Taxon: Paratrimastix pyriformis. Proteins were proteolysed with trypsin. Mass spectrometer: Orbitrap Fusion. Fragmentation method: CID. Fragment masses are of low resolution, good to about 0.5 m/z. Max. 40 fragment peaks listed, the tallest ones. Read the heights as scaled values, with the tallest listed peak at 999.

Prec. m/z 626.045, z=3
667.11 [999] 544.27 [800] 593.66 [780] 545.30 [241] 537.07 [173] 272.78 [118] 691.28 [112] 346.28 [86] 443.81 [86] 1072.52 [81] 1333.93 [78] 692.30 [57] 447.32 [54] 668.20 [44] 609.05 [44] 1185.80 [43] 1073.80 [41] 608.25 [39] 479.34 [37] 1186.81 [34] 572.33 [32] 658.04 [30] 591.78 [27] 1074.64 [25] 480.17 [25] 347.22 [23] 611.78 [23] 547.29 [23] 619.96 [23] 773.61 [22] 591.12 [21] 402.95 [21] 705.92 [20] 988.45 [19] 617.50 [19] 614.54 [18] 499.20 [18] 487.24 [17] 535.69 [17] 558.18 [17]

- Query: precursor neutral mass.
  Neutral mass: 1875.113 Da; formula: (m/z − 1.00728) × 3.

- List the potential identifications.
  1) [+229.1629]-TLLSELADLFPAK[+229.1629] [near certain]

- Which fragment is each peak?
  {"y3^2+": 272.78, "y4^2+": 346.28, "y5^2+": 402.95, "b6^2+": 443.81, "y2": 447.32, "b7^2+": 479.34, "b8^2+": 537.07, "y3": 544.27, "y3 isotope": 545.30, "b9^2+": 593.66, "b10-H2O^2+": 658.04, "b10^2+": 667.11, "y4": 691.28, "y4 isotope": 692.30, "b8": 1072.52, "b9": 1185.80, "b9 isotope": 1186.81}